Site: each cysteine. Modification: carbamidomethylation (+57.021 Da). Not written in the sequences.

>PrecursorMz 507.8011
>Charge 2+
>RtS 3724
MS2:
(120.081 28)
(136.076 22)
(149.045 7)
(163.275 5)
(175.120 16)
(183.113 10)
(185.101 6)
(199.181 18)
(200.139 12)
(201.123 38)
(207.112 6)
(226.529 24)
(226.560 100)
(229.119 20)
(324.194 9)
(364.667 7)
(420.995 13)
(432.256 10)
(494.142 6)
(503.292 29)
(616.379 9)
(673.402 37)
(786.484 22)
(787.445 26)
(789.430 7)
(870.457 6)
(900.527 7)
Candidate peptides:
- EVLGLASLGR, secure
Modifications: none | Molecular formula: C44H79N13O14 | Theoretical neutral mass: 1013.5869 Da | Precursor error: +0.7 ppm | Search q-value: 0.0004 | Residues the ladder does not order: E1-V2, S7-G9
Labelled peaks: 175.12 y1 | 201.12 a2 | 229.12 b2 | 324.19 b3-18 | 432.26 y4 | 503.29 y5 | 616.38 y6 | 673.40 y7 | 786.48 y8

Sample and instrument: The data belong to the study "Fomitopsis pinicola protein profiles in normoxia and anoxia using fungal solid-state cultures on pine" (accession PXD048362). The biological material was derived from Fomitopsis pinicola. Proteolysis was carried out with trypsin. Spectra from Orbitrap Exploris 480.